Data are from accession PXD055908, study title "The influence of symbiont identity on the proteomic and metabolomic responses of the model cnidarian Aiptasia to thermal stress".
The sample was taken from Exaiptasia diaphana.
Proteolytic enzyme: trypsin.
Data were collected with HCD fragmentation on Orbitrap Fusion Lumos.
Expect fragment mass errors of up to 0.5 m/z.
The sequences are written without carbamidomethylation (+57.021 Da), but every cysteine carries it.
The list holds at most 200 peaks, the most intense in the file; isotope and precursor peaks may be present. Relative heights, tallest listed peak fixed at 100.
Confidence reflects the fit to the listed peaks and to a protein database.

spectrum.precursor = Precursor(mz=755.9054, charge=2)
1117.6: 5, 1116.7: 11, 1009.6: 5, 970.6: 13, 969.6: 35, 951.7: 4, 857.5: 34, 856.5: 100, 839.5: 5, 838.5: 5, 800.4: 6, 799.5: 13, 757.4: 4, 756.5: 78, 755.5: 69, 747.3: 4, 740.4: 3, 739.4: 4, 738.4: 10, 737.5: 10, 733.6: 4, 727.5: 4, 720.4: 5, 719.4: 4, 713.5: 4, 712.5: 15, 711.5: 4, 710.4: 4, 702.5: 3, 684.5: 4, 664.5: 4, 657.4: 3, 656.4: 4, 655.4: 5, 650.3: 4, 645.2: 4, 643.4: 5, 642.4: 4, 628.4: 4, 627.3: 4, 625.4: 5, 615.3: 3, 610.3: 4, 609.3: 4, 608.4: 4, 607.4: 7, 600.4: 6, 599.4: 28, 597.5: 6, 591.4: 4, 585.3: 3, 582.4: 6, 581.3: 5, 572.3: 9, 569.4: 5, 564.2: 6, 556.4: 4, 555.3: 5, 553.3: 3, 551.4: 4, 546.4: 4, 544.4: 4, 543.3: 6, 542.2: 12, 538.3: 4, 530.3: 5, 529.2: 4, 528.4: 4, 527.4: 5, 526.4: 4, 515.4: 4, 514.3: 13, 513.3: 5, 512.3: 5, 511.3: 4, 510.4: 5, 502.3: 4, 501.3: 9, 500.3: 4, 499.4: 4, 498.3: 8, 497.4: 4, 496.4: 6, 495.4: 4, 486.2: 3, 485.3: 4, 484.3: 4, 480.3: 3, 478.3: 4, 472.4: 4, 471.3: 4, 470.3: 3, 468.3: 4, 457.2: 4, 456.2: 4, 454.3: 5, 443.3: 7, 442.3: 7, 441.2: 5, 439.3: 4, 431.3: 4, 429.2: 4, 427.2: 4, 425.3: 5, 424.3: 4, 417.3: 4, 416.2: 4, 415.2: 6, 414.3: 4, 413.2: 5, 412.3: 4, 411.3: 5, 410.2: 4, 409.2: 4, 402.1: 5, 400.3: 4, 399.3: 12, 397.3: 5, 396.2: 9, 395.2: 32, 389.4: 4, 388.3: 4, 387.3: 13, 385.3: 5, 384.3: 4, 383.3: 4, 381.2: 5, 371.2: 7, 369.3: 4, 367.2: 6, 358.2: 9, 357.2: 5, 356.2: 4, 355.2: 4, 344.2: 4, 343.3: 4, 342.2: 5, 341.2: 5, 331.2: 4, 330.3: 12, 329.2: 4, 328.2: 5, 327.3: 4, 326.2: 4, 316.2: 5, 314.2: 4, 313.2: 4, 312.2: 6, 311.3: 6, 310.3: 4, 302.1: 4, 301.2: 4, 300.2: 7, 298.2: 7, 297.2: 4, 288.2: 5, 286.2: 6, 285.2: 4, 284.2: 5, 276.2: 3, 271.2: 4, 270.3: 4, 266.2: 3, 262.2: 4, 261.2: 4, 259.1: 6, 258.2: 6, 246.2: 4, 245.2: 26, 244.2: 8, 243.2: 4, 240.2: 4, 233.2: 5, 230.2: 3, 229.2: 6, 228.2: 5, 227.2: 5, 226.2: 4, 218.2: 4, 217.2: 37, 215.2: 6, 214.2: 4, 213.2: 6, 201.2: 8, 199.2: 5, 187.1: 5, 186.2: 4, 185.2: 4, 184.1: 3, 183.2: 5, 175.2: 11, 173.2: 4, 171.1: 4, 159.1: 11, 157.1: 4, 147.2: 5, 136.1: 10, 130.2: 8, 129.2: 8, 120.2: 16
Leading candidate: (-17.03)-QWPFIGSLPDVIR [near certain]
Mods: cyclisation to pyroglutamate on the N-terminus | Molecular formula: C73H107N17O18 | Calculated mass: 1509.7980 Da | Precursor mass error: -1.2 ppm | Intensity explained: 30% | Bonds covered: 11 of 12 | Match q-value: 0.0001 | Stretches of unproven order: Q1-W2
Peak identities: 175.2 -> y1 | 288.2 -> y2 | 387.3 -> y3 | 599.4 -> y5 | 712.5 -> y6 | 799.5 -> y7 | 856.5 -> y8 | 969.6 -> y9 | 1116.7 -> y10 | 298.2 -> b2 | 395.2 -> b3 | 542.2 -> b4 | 655.4 -> b5 | 1009.6 -> b9 | 951.7 -> y9-H2O | 367.2 -> a3 | 514.3 -> a4 | 120.2 -> Imm-F | 159.1 -> Imm-W | 388.3 -> y3 isotope | 396.2 -> b3 isotope | 543.3 -> b4 isotope | 600.4 -> y5 isotope | 713.5 -> y6 isotope | 800.4 -> y7 isotope | 857.5 -> y8 isotope | 970.6 -> y9 isotope | 1117.6 -> y10 isotope